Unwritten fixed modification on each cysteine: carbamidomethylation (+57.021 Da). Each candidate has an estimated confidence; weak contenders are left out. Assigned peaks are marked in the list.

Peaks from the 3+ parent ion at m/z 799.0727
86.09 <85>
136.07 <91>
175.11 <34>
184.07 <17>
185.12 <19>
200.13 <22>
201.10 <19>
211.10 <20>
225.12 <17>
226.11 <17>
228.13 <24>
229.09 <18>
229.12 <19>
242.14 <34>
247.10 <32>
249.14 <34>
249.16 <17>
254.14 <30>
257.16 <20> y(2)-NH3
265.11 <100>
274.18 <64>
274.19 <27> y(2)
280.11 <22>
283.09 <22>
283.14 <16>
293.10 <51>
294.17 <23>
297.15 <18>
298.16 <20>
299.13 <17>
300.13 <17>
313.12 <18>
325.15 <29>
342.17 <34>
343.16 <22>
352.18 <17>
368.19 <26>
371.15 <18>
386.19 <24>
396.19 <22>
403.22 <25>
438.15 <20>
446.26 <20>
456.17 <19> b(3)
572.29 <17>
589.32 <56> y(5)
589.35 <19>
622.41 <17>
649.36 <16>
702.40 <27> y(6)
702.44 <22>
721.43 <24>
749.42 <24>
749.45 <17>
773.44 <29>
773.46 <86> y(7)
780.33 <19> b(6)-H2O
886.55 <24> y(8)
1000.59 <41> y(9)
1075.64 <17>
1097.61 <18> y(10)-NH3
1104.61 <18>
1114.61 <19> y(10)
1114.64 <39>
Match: EYYINDAGNQINNLALSVEVR [90%]
Modified residues: none
Chemical formula: C104H163N29O36
Calculated monoisotopic mass: 2394.1816 Da
Error: +6.1 ppm
Explained intensity: 20%
Protein match: Arginine--tRNA ligase (argS, P46906)
Protein's organism: Bacillus subtilis
Order taken from the database: E1-Y3, I4-I11, S17-E19, V20-R21

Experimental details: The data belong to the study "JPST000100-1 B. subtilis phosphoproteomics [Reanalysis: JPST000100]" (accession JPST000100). Organism: Bacillus subtilis. Experimental condition: extract: phosphopeptide enrichment. Protein cleavage by trypsin. What were the spectra measured on? TripleTOF 5600.